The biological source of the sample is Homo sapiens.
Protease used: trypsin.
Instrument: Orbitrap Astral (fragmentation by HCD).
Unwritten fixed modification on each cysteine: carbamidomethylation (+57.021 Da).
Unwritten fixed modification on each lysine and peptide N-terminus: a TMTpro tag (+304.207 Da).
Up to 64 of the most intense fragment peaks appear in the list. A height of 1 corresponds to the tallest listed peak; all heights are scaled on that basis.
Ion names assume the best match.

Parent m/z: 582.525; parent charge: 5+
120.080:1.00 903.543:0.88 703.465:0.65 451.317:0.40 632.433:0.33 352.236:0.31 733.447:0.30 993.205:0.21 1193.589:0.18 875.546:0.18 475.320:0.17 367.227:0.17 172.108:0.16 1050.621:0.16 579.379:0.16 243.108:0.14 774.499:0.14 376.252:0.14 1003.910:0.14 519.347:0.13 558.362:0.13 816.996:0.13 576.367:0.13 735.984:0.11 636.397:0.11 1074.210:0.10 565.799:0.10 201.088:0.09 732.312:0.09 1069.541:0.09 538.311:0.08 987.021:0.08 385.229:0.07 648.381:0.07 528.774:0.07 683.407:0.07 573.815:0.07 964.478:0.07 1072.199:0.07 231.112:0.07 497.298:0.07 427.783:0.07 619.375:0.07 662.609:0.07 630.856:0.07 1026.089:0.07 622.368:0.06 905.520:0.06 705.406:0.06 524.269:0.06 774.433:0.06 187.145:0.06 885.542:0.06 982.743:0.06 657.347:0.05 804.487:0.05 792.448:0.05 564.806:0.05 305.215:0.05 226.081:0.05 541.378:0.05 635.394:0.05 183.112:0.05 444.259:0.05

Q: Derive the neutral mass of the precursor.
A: 2907.589 Da, from (m/z − 1.00728) × 5.

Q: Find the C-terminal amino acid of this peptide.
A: Lysine, i.e. K.

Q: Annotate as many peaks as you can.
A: 451.32: y1+ +K, 579.38: y2+ +Q, 636.40: y3+ +G, 733.45: y4+ +P, 367.23: y4++, 804.49: y5+ +A, 376.25: b1+ +A, 475.32: b2+ +V, 576.37: b3+ +T, 705.41: b4+ +E, 792.45: b5+ +S, 905.52: b6+ +I, 619.38: y3-NH3+, 558.36: b3-H2O+, 774.43: b5-H2O+, 305.22: cleaved tag

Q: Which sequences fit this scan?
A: AVTESINQLITLCTQQAPGQK, 99%

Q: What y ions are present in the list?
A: y1, y2, y3, y4 and y5.